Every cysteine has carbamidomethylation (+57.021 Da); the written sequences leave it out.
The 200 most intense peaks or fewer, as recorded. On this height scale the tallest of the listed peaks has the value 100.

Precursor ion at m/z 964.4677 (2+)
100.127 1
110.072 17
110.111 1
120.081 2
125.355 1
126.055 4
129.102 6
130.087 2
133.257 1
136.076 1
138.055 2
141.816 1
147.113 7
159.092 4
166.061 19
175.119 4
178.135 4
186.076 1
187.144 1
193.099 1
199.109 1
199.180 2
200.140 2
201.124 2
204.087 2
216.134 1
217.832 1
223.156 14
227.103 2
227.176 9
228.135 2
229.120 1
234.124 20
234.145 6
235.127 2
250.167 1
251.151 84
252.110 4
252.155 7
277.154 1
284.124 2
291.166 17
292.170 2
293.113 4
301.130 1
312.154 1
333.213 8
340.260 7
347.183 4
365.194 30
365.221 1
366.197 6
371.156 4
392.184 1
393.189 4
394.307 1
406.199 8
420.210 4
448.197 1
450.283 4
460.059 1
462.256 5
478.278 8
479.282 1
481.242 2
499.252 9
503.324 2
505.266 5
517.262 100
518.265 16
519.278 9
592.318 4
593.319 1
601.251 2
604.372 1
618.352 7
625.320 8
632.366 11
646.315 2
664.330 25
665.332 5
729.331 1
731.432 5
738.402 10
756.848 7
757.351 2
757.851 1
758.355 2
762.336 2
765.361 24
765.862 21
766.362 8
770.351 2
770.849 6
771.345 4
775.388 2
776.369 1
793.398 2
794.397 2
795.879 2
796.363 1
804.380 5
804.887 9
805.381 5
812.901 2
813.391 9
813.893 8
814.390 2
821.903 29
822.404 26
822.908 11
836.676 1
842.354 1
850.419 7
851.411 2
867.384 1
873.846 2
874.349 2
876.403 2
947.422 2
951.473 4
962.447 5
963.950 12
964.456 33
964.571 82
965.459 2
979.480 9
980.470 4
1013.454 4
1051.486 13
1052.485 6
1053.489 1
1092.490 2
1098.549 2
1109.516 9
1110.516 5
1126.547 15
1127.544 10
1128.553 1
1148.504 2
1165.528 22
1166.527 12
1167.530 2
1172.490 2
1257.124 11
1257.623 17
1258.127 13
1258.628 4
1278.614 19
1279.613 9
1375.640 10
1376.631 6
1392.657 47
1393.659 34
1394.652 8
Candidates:
#1 [+42.0106]-DKLHNLNSNWFPEGSK, probability 0.99
Modified residues: acetylation on the N-terminus; Theoretical neutral mass: 1926.9224 Da; Backbone bonds with an ion: 13 of 15; Precursor neutral mass: 1926.921 Da; Stretches of unproven order: D1-K2, S8-N9
Marked peaks:
mz,ion
110.072,immonium H
120.081,immonium F
129.102,y1-H2O
130.087,y1-NH3
147.113,y1
159.092,immonium W
199.109,int(PE-CO)
200.140,int(NL-CO)
216.134,y2-H2O
223.156,int(LH-CO)
227.103,int(PE)
228.135,int(NL)
234.145,y2
251.151,int(LH)
252.110,int(HN)
252.155,int(LH) 13C
284.124,int(PEG)
291.166,y3
292.170,y3 13C
301.130,int(NW)
365.194,int(LHN)
366.197,int(LHN) 13C
371.156,int(PEGS)
420.210,y4
448.197,int(NWF)
478.278,int(LHNL)
479.282,int(LHNL) 13C
499.252,y5-H2O
517.262,y5
518.265,y5 13C
646.315,y6-H2O
664.330,y6
665.332,y6 13C
756.848,y13-NH3++
757.351,y13-NH3++ 13C
757.851,y13-NH3++ 13C2
758.355,y13-NH3++ 13C3
765.361,y13++
765.862,y13++ 13C
766.362,y13++ 13C2
812.901,y14-H2O++
813.391,y14-NH3++
813.893,y14-NH3++ 13C
814.390,y14-NH3++ 13C2
821.903,y14++
822.404,y14++ 13C
822.908,y14++ 13C2
850.419,y7
947.422,y8-NH3
1051.486,y9
1052.485,y9 13C
1053.489,y9 13C2
1148.504,y10-NH3
1165.528,y10
1166.527,y10 13C
1167.530,y10 13C2
1278.614,y11
1279.613,y11 13C
1375.640,y12-NH3
1392.657,y12
1393.659,y12 13C
1394.652,y12 13C2

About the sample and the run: Taxon: Homo sapiens. Ions fragmented via HCD.